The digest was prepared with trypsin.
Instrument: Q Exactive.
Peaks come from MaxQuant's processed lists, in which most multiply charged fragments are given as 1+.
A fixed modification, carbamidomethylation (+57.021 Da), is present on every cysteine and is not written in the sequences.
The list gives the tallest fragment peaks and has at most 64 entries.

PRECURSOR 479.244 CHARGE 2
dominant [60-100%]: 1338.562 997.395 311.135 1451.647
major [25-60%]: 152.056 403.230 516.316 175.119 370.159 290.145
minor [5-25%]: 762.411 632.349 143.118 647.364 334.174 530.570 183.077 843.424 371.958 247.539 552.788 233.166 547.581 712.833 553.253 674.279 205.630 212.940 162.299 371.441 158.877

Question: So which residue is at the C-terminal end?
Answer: Arginine (R).

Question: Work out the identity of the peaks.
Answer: y1 +R at 175.119, y2 +D at 290.145, y3 +I at 403.230, y4 +L at 516.316, y5 +M at 647.364, b2 +(-17.03)-QA at 183.077, b3 +Q at 311.135

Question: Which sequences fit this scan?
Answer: (-17.03)-QAQMLIDR
Chance of being right: 99%

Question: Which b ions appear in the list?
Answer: b2 and b3.

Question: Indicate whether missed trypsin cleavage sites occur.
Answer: It has none.

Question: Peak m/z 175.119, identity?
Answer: It is y1 at m/z 175.119: the last residue (R), charge 1+.

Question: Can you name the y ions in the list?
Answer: y1, y2, y3, y4 and y5.